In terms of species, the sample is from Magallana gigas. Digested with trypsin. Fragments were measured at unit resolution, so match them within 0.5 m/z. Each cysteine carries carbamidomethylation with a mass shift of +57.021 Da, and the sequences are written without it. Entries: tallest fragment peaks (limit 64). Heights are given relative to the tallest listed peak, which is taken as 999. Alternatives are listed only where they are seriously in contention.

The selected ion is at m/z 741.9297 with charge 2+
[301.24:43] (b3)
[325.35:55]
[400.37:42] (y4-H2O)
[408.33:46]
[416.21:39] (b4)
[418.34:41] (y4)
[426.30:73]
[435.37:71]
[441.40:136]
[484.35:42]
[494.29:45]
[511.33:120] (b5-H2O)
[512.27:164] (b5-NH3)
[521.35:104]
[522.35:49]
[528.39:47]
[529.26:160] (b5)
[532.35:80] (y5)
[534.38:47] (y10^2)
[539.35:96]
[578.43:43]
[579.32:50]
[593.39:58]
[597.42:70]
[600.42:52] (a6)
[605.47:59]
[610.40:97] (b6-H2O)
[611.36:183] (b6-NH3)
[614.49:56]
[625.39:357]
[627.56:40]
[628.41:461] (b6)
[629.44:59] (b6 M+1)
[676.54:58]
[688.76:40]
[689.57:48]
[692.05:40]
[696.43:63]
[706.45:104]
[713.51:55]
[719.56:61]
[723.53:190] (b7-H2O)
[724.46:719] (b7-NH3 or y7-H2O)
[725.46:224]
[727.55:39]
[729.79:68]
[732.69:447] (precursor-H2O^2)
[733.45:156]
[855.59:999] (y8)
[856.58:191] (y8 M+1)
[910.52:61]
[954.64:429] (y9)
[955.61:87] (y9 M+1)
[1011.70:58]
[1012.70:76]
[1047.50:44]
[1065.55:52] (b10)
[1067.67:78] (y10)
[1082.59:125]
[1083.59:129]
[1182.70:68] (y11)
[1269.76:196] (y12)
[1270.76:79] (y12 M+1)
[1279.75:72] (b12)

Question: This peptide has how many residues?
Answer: Peptide length = 14 residues.

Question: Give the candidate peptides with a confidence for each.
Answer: NVSDLVLPLNTLGK - 99%

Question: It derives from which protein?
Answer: Peroxisomal membrane protein 11B (CGI_10013395, K1Q1M9), residues 205 to 218 (other genes whose proteins hold it: 1).

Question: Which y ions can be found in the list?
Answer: y4, y5, y8, y9, y10, y11 and y12.

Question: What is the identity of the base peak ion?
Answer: The peak at m/z 855.59 is y8: the last 8 residues (LPLNTLGK), charge 1+.

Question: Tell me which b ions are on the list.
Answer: b3, b4, b5, b6, b10 and b12.